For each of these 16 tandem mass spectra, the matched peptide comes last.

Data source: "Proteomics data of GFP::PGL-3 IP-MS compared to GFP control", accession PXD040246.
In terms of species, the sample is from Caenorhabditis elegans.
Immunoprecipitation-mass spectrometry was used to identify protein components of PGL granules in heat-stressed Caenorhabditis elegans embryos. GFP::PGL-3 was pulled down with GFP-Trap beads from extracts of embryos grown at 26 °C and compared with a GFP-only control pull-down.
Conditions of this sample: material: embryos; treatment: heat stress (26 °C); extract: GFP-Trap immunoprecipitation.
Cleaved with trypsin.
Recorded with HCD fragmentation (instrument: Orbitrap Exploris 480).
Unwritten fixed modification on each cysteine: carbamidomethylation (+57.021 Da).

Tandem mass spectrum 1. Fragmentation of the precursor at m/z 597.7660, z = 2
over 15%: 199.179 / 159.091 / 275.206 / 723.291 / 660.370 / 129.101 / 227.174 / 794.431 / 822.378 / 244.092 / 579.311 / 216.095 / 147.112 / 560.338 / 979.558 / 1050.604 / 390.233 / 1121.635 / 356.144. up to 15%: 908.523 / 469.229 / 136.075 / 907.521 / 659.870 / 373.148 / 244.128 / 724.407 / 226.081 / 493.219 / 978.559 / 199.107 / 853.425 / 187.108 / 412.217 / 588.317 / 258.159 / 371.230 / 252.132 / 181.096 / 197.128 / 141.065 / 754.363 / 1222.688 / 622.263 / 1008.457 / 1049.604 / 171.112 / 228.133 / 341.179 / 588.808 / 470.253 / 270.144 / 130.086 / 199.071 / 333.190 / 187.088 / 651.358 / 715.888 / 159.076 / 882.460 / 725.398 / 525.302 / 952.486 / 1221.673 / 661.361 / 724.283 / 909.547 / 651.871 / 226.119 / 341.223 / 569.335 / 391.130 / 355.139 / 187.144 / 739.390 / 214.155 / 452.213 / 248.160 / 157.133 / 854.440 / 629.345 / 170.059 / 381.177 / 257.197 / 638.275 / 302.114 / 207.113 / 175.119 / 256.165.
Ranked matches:
1) ADWVTECWK (99%)
Chemical formula: C54H75N13O16S
Ions assigned:
129.101: y(1)-H2O
130.086: y(1)-NH3
147.112: y(1)
159.076: a(2)
159.091: Imm-W
333.190: y(2)
355.139: b(3)-H2O
373.148: b(3)
493.219: y(3)
622.263: y(4)
822.378: y(6)
1008.457: y(7)

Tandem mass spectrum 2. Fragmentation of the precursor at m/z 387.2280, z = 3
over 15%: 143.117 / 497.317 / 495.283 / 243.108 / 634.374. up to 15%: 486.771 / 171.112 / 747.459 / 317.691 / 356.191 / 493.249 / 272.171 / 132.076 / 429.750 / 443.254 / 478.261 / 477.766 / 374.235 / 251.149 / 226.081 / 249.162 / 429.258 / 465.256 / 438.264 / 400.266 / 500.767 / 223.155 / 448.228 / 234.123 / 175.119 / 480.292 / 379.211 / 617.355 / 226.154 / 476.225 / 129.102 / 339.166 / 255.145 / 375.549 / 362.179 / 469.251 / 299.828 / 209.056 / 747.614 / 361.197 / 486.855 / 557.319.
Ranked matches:
1) GINQLHPKPR (99%)
Chemical formula: C51H86N18O13
Ions assigned:
143.117: a(2)
171.112: b(2)
175.119: y(1)
223.155: int LH-CO
226.154: int PK
243.108: int NQ
249.162: y(4)^2
251.149: int LH
255.145: y(2)-NH3
272.171: y(2)
317.691: y(5)^2
356.191: int INQ
374.235: y(6)^2
400.266: y(3)
429.750: y(7)-NH3^2
438.264: y(7)^2
480.292: y(4)-NH3
486.771: y(8)-NH3^2
493.249: int NQLH
495.283: y(8)^2
497.317: y(4)
617.355: y(5)-NH3
634.374: y(5)
747.459: y(6)

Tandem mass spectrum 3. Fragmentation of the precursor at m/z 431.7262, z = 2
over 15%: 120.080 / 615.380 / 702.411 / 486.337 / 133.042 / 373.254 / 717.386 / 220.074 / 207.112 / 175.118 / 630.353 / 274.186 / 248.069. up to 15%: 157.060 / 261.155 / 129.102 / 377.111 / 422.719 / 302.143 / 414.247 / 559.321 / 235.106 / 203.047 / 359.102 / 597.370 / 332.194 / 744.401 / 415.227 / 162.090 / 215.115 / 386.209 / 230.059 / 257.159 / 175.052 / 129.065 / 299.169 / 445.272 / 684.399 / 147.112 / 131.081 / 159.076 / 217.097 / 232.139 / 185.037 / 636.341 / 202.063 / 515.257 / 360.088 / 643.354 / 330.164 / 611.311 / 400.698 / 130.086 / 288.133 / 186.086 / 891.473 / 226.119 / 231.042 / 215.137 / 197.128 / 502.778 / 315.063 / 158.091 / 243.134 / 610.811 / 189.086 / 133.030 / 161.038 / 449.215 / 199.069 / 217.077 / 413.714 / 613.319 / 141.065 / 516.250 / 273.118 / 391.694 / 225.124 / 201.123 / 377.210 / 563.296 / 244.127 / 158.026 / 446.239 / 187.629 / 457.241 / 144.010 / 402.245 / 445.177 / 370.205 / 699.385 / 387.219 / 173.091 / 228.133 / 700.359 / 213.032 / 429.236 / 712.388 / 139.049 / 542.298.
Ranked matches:
1) CSELVVR (99%)
Chemical formula: C35H63N11O12S
Ions assigned:
133.042: a(1)
158.091: y(1)-NH3
175.118: y(1)
215.137: int EL-CO
220.074: a(2)
225.124: int EL-H2O
230.059: b(2)-H2O
243.134: int EL
248.069: b(2)
257.159: y(2)-NH3
274.186: y(2)
330.164: int SEL
359.102: b(3)-H2O
373.254: y(3)
377.111: b(3)
422.719: precursor-H2O^2
486.337: y(4)
597.370: y(5)-H2O
615.380: y(5)
684.399: y(6)-H2O
702.411: y(6)

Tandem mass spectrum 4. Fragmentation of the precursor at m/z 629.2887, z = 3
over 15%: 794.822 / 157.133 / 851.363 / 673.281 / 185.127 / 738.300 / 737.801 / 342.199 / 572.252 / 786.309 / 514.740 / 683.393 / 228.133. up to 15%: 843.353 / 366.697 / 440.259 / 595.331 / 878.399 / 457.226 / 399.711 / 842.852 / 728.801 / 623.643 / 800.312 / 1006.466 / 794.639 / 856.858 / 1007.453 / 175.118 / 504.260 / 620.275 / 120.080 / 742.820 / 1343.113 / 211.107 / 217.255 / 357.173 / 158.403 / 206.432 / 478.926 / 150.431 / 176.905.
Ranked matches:
1) AILNESDDDDDSRPAPR (99%)
Chemical formula: C75H120N24O33
Ions assigned:
157.133: a(2)
175.118: y(1)
185.127: b(2)
228.133: int LN
342.199: y(6)^2
357.173: int LNE
399.711: y(7)^2
440.259: y(4)
457.226: y(8)^2
514.740: y(9)^2
572.252: y(10)^2
673.281: y(12)^2
683.393: y(6)
728.801: y(13)-H2O^2
737.801: y(13)^2
738.300: y(13)^2 M+1
786.309: y(14)-NH3^2
794.822: y(14)^2
842.852: y(15)-NH3^2
843.353: y(15)-NH3^2 M+1
851.363: y(15)^2

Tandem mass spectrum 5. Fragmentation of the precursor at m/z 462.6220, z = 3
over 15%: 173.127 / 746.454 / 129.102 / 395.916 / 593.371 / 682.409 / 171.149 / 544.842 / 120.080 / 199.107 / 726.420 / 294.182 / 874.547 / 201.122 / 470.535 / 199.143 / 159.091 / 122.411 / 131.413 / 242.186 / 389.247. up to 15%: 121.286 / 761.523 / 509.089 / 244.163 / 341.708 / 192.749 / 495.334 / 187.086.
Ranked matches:
1) TVPTLKPFIITR (90%)
Chemical formula: C66H112N16O16
Ions assigned:
120.080: Imm-F
173.127: a(2)
199.107: int PT
201.122: b(2)
242.186: int LK
389.247: y(3)
395.916: y(10)^3
544.842: y(9)^2
593.371: y(10)^2
746.454: y(6)
874.547: y(7)

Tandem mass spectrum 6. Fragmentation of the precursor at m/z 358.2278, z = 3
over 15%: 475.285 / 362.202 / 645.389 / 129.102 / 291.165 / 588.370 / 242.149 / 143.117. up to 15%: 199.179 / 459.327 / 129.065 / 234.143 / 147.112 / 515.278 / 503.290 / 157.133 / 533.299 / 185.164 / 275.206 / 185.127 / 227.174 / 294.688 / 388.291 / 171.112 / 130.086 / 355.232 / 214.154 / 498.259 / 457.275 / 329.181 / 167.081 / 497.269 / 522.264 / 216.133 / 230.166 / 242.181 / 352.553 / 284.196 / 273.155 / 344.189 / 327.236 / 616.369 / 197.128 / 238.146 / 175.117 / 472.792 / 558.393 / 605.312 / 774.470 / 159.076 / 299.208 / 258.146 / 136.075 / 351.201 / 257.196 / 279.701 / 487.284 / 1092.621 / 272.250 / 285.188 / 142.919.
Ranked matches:
1) KGISEVALKK (90%)
Chemical formula: C48H89N13O14
Ions assigned:
129.102: y(1)-H2O
130.086: y(1)-NH3
147.112: y(1)
230.166: y(4)^2
257.196: y(2)-H2O
258.146: b(5)^2
275.206: y(2)
279.701: y(5)^2
299.208: b(3)
352.553: precursor-NH3^3
388.291: y(3)
459.327: y(4)
472.792: y(9)^2
487.284: a(5)
497.269: b(5)-H2O
498.259: b(5)-NH3
515.278: b(5)
558.393: y(5)
774.470: y(7)

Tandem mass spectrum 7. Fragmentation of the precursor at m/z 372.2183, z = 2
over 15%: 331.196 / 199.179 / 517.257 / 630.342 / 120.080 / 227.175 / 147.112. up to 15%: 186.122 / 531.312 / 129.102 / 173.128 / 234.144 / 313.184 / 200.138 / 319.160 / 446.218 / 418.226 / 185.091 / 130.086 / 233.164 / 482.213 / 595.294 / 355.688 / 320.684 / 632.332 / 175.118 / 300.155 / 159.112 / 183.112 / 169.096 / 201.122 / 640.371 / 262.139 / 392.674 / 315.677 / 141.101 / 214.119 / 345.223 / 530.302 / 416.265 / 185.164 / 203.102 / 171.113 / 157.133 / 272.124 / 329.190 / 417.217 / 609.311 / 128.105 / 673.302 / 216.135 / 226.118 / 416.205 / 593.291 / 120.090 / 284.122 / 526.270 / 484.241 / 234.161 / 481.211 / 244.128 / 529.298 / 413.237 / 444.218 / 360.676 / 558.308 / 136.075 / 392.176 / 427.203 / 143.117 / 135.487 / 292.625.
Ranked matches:
1) LLADPSK (99%)
Chemical formula: C33H58N8O11
Ions assigned:
129.102: y(1)-H2O
130.086: y(1)-NH3
147.112: y(1)
185.091: int PS
199.179: a(2)
216.135: y(2)-H2O
227.175: b(2)
234.144: y(2)
284.122: int ADP
300.155: int LAD
313.184: y(3)-H2O
315.677: y(6)^2
331.196: y(3)
413.237: b(4)
446.218: y(4)
517.257: y(5)
630.342: y(6)

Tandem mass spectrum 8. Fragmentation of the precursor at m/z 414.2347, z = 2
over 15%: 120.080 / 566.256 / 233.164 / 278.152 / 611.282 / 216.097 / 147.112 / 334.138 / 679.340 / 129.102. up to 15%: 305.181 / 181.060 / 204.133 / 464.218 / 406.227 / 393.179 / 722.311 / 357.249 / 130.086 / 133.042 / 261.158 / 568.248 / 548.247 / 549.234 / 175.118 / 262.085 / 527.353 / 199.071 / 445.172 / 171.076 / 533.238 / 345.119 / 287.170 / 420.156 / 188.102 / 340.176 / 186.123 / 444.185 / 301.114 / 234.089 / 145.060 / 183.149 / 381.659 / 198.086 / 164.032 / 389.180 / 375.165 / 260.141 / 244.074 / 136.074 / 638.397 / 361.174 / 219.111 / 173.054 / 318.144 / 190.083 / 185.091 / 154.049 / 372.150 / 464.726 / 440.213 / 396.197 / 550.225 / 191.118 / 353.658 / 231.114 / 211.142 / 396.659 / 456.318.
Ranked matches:
1) DGQAVPIK (90%)
Chemical formula: C36H62N10O12
Ions assigned:
129.102: y(1)-H2O
130.086: y(1)-NH3
145.060: a(2)
147.112: y(1)
173.054: b(2)
301.114: b(3)
357.249: y(3)
372.150: b(4)
456.318: y(4)
527.353: y(5)

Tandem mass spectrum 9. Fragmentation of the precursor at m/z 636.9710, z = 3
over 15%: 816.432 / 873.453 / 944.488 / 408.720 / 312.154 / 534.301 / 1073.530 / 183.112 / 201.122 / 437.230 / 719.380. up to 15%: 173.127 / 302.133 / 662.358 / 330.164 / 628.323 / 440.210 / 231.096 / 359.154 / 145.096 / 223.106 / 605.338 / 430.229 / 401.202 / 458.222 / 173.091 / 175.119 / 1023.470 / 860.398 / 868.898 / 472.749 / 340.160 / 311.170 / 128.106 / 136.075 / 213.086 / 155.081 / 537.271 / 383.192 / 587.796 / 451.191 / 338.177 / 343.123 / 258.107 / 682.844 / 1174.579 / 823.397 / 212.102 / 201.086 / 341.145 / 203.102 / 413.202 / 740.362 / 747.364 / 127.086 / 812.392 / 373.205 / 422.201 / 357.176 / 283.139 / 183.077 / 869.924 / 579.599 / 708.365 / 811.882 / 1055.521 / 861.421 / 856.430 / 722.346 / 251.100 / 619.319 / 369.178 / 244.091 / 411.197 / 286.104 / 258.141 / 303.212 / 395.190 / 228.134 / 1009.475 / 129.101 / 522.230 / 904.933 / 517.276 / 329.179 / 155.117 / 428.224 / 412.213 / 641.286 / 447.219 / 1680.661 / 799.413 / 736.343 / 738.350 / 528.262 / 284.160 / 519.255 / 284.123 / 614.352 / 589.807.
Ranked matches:
1) TANEEADKNLDEFEKR (90%)
Chemical formula: C79H125N23O32
Ions assigned:
145.096: a(2)
155.081: b(2)-H2O
173.091: b(2)
175.119: y(1)
303.212: y(2)
589.807: y(9)^2
682.844: y(11)^2
708.365: y(5)
738.350: y(12)-H2O^2
747.364: y(12)^2
811.882: y(13)^2
823.397: y(6)
860.398: y(14)-NH3^2
868.898: y(14)^2

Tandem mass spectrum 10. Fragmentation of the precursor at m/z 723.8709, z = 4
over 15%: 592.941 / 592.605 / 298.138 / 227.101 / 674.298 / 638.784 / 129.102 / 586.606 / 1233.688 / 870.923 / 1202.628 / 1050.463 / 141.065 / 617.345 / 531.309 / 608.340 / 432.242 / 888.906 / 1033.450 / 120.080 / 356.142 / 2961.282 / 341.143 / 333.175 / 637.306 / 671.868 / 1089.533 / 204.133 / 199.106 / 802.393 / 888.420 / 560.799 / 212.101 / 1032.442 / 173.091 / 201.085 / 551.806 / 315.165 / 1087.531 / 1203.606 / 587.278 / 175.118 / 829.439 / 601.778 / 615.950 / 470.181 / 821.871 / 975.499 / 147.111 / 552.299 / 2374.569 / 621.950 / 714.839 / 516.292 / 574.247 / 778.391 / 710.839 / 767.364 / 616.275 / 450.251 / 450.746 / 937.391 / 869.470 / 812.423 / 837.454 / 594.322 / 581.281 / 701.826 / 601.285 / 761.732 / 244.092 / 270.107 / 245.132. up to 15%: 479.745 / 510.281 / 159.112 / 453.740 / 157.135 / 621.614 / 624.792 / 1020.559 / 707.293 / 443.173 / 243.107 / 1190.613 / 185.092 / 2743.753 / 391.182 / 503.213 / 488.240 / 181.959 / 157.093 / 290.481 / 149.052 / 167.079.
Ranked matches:
1) IKDQHGVQITIPNEETNSDEIVVEGK (90%)
Chemical formula: C123H202N34O46
Ions assigned:
129.102: y(1)-H2O
147.111: y(1)
204.133: y(2)
315.165: y(3)-H2O
333.175: y(3)
341.143: int PNE
432.242: y(4)
453.740: b(8)^2
470.181: int PNEE
510.281: b(9)^2
531.309: y(5)
551.806: b(10)-H2O^2
552.299: b(10)-NH3^2
560.799: b(10)^2
587.278: y(11)-NH3^2
608.340: b(11)-H2O^2
617.345: b(11)^2
821.871: y(15)-NH3^2
975.499: y(9)
1089.533: y(10)
1233.688: b(11)

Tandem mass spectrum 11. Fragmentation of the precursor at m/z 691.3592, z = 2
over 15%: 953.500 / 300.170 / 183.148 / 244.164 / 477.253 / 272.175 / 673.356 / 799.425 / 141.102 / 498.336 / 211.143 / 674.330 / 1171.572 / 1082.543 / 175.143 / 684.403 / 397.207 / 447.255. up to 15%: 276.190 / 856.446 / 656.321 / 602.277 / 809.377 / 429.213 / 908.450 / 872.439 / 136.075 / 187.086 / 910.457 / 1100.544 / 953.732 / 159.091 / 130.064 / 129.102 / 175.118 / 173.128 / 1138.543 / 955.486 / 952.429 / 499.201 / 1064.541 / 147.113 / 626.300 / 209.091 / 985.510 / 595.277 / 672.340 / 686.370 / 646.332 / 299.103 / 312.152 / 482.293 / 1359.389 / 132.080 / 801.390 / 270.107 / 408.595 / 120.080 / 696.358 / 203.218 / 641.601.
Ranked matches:
1) PLADIADVDIDPK (90%)
Chemical formula: C61H100N14O22
Ions assigned:
129.102: y(1)-H2O
147.113: y(1)
183.148: a(2)
211.143: b(2)
244.164: y(2)
397.207: b(4)
686.370: y(6)
696.358: b(7)
801.390: y(7)
872.439: y(8)
910.457: b(9)
985.510: y(9)
1082.543: y(10)-H2O
1100.544: y(10)
1138.543: b(11)
1171.572: y(11)

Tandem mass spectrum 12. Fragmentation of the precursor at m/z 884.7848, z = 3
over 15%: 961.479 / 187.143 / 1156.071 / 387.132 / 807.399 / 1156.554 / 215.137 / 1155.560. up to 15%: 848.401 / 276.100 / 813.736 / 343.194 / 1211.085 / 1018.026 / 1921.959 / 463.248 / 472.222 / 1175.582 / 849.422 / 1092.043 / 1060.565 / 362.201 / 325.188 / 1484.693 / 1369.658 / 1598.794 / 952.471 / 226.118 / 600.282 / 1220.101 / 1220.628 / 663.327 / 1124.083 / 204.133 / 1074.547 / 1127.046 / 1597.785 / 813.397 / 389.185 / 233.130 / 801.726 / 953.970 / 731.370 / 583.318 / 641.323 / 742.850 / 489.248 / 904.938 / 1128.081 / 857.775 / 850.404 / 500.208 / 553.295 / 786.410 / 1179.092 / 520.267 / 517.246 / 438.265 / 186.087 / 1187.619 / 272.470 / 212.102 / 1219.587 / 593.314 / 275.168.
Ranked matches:
1) TIQGAM(+15.99)IPQVLDGHDVLGQAETSAGK (99%)
Chemical formula: C112H186N32O40S
Ions assigned:
186.087: int QG
187.143: a(2)
204.133: y(2)
215.137: b(2)
226.118: int PQ
275.168: y(3)
276.100: int GAM(+15.99)
325.188: b(3)-H2O
343.194: b(3)
362.201: y(4)
389.185: int GAM(+15.99)I
438.265: int IPQV
463.248: y(5)
553.295: int PQVLD
600.282: b(6)-H2O
663.327: y(7)
731.370: b(7)
742.850: y(15)^2
813.397: y(24)^3
813.736: y(24)^3 M+1
848.401: y(9)
952.471: y(19)-H2O^2
961.479: y(10)
1018.026: y(20)^2
1060.565: y(11)
1127.046: y(22)^2
1155.560: y(23)^2
1156.071: y(23)^2 M+1
1175.582: y(12)
1211.085: y(24)-NH3^2
1219.587: y(24)^2
1369.658: y(14)
1484.693: y(15)
1597.785: y(16)
1598.794: y(16) M+1
1921.959: y(19)

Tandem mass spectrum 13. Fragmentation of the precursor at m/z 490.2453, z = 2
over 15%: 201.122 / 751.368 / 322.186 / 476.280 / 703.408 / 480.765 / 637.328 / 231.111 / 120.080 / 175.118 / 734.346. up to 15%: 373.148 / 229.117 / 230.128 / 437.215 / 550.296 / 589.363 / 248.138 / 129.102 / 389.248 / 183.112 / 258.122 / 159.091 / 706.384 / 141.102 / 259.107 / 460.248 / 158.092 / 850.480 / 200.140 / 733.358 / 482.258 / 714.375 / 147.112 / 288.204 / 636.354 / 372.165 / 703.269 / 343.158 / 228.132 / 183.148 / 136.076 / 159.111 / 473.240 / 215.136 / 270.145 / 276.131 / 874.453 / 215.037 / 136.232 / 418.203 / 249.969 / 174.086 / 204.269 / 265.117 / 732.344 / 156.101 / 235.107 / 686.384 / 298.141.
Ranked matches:
1) DLNSLDFR (99%)
Chemical formula: C42H66N12O15
Ions assigned:
120.080: Imm-F
158.092: y(1)-NH3
175.118: y(1)
200.140: int LN-CO
201.122: a(2)
228.132: int LN
229.117: b(2)
322.186: y(2)
343.158: b(3)
437.215: y(3)
550.296: y(4)
637.328: y(5)
733.358: y(6)-H2O
734.346: y(6)-NH3
751.368: y(6)

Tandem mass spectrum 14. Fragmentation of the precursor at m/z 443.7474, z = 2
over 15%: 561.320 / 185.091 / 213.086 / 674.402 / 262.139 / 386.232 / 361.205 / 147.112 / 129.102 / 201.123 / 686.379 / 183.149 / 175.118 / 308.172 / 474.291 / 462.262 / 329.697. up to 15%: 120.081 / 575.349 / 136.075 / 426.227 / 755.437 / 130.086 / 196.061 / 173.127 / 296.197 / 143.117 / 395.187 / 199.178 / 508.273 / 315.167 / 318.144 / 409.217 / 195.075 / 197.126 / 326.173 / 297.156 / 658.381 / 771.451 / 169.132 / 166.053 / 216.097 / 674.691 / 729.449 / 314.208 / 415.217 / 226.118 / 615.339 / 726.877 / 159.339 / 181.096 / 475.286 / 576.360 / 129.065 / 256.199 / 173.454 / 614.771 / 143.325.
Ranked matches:
1) DPISLVDK (99%)
Chemical formula: C39H67N9O14
Ions assigned:
129.102: y(1)-H2O
130.086: y(1)-NH3
147.112: y(1)
173.127: int IS-CO
185.091: a(2)
195.075: b(2)-H2O
201.123: int IS
213.086: b(2)
262.139: y(2)
296.197: int ISL-H2O
314.208: int ISL
326.173: b(3)
361.205: y(3)
386.232: y(7)^2
395.187: b(4)-H2O
415.217: int SLVD
474.291: y(4)
508.273: b(5)-H2O
561.320: y(5)
674.402: y(6)
771.451: y(7)

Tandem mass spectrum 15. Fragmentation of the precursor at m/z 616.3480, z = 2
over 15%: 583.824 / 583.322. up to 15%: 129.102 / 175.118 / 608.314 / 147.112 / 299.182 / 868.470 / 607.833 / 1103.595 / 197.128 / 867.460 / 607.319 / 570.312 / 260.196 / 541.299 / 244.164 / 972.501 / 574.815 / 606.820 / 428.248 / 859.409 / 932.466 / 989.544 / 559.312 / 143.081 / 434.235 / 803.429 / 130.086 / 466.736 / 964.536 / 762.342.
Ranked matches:
1) KNDELSTAILK (90%)
Chemical formula: C53H94N14O19
Ions assigned:
129.102: y(1)-H2O
130.086: y(1)-NH3
147.112: y(1)
260.196: y(2)
607.833: precursor-NH3^2
859.409: b(8)
972.501: b(9)
989.544: y(9)
1103.595: y(10)

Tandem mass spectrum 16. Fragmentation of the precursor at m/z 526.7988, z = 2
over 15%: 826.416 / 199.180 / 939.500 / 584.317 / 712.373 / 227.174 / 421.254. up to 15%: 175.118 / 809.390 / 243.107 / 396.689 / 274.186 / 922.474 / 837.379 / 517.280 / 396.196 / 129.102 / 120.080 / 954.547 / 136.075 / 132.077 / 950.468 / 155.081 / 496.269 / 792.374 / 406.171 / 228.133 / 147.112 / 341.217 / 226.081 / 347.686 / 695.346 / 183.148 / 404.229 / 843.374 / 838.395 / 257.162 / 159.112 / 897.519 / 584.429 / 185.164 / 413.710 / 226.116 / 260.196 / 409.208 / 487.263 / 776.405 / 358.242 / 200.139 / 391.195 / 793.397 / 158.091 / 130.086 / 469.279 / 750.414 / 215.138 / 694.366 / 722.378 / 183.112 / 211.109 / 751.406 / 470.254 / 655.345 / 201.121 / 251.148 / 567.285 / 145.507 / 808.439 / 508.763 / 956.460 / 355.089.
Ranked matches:
1) ILNQYFVR (99%)
Chemical formula: C50H77N13O12
Ions assigned:
120.080: Imm-F
136.075: Imm-Y
158.091: y(1)-NH3
175.118: y(1)
199.180: a(2)
200.139: int LN-CO
227.174: b(2)
228.133: int LN
243.107: int NQ
257.162: y(2)-NH3
274.186: y(2)
341.217: b(3)
404.229: y(3)-NH3
406.171: int NQY
413.710: y(6)^2
421.254: y(3)
469.279: b(4)
470.254: y(7)^2
567.285: y(4)-NH3
584.317: y(4)
695.346: y(5)-NH3
712.373: y(5)
809.390: y(6)-NH3
826.416: y(6)
922.474: y(7)-NH3
939.500: y(7)